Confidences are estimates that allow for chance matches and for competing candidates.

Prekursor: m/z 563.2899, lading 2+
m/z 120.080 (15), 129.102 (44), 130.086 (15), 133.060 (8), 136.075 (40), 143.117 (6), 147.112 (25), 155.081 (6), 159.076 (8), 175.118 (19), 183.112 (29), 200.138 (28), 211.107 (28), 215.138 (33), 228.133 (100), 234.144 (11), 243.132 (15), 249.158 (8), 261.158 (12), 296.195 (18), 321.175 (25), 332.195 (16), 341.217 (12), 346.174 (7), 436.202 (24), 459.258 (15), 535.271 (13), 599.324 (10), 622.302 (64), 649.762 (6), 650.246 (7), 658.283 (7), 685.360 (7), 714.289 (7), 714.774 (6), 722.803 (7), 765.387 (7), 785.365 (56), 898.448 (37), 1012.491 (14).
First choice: LNLYSVDSSK (99%)
Chemical formula: C49H80N12O18
Calculated monoisotopic mass: 1124.5714 Da
Bonds covered: 9 of 9
Protein match: Titin (Ttn, A2ASS6)
Observed mass: 1124.565 Da
Specificity: one end was not made by the enzyme
Ion assignments: 228.133 = b2 | 622.302 = y6 | 785.365 = y7 | 129.102 = y1-H2O | 136.075 = imm(Y) | 898.448 = y8 | 211.107 = b2-NH3 | 200.138 = a2 | 147.112 = y1 | 321.175 = y3 | 436.202 = y4 | 130.086 = y1-NH3 | 1012.491 = y9 | 535.271 = y5 | 341.217 = b3 | 234.144 = y2

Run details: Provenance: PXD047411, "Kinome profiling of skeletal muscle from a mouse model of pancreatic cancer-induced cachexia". The biological material was derived from Mus musculus. The study examines how pancreatic cancer-induced cachexia changes the active kinome of skeletal muscle. Mice received orthotopic pancreatic cancer cells or a sham surgery. Quadriceps muscle was collected when tumour-bearing mice showed cachexia and was profiled by kinase inhibitor bead enrichment and LC-MS/MS. Conditions of this sample: strain: C57BL/6J; material: quadriceps muscle; extract: multiplexed kinase inhibitor bead enrichment. Digestion was done with trypsin. Instrument = Q Exactive HF; fragmentation = HCD.